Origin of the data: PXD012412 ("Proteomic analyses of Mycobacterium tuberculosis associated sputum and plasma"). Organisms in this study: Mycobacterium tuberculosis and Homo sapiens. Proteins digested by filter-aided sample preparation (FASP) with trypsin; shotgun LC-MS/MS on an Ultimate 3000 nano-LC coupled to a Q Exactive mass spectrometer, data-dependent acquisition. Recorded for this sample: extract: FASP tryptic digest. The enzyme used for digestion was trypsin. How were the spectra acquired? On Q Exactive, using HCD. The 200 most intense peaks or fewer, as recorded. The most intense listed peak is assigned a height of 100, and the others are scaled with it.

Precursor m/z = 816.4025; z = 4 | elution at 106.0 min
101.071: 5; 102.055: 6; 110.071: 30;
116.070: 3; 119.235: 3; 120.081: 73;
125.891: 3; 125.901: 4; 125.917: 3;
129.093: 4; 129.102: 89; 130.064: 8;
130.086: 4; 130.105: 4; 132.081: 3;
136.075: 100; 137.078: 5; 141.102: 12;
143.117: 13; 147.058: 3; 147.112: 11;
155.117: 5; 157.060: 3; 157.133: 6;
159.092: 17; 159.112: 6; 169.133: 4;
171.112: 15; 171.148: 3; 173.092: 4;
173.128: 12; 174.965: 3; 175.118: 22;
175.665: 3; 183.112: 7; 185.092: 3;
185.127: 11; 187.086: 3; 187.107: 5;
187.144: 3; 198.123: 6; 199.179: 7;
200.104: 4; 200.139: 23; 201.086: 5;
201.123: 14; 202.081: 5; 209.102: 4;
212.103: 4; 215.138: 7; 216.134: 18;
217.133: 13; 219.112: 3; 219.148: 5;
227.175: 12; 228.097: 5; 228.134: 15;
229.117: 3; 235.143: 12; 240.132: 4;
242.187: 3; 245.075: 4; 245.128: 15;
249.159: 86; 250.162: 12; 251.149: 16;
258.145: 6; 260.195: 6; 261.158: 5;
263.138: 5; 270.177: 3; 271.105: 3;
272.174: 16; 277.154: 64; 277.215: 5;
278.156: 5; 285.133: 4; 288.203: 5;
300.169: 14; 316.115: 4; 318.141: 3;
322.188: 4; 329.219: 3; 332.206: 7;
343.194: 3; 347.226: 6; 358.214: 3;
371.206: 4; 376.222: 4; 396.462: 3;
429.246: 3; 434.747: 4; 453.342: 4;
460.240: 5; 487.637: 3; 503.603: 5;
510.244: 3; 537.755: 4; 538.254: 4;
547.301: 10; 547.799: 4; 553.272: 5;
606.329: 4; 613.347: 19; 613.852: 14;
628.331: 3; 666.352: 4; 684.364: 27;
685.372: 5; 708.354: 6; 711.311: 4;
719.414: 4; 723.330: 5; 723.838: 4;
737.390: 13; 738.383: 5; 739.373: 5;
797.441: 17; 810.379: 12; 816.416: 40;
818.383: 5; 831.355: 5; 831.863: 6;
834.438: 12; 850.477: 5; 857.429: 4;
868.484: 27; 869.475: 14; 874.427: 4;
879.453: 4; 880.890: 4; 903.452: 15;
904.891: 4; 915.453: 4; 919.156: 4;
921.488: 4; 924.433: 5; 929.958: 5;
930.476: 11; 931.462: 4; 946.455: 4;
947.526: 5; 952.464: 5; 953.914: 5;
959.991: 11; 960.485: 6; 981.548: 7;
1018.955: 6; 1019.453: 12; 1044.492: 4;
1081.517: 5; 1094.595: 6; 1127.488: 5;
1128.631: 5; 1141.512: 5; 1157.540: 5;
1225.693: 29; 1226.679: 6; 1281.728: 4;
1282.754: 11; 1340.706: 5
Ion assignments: 102.055 = immonium E | 110.071 = immonium H | 120.081 = immonium F | 136.075 = immonium Y | 137.078 = immonium Y 13C | 157.133 = internal IA-CO | 159.112 = internal VS-CO | 173.092 = internal AE-CO | 173.128 = internal SI-CO | 183.112 = internal SI-H2O | 185.127 = internal IA | 187.107 = internal VS | 198.123 = internal SK-H2O | 200.139 = internal KA | 201.086 = internal AE | 201.123 = internal SI | 209.102 = internal AH | 216.134 = internal SK | 217.133 = internal PF-CO | 235.143 = internal YV-CO | 242.187 = y2-H2O | 245.075 = internal ED | 245.128 = internal PF | 249.159 = a2 | 250.162 = a2 13C | 251.149 = internal IH | 260.195 = y2 | 261.158 = internal FI | 263.138 = internal YV | 277.154 = b2 | 278.156 = b2 13C | 285.133 = internal HF | 322.188 = internal AIH | 329.219 = y3-H2O | 347.226 = y3 | 358.214 = b3-H2O | 376.222 = b3 | 429.246 = internal PFIA | 434.747 = y8 2+ | 547.301 = y5 | 613.347 = y11 2+ | 613.852 = y11 2+ 13C | 666.352 = y6-H2O | 684.364 = y6 | 685.372 = y6 13C | 708.354 = b13-H2O 2+ | 797.441 = y7 | 818.383 = b15 2+ | 850.477 = y8-H2O | 857.429 = y24 3+ | 868.484 = y8 | 915.453 = y17 2+ | 1019.453 = b19 2+ | 1044.492 = b29 3+ | 1128.631 = y10 | 1141.512 = b21 2+ | 1225.693 = y11 | 1340.706 = y12
Top candidate: IYVSDDGKAHFSISN[Deamidated]SAEDPFIAIHAESKL
Conf.: likely
Close rivals: IYVSDDGKAHFSISNSAEDPFIAIHAESKL with an M+1 precursor (long shot)
A deamidated peptide is hard to tell from a heavier isotope of the unmodified one.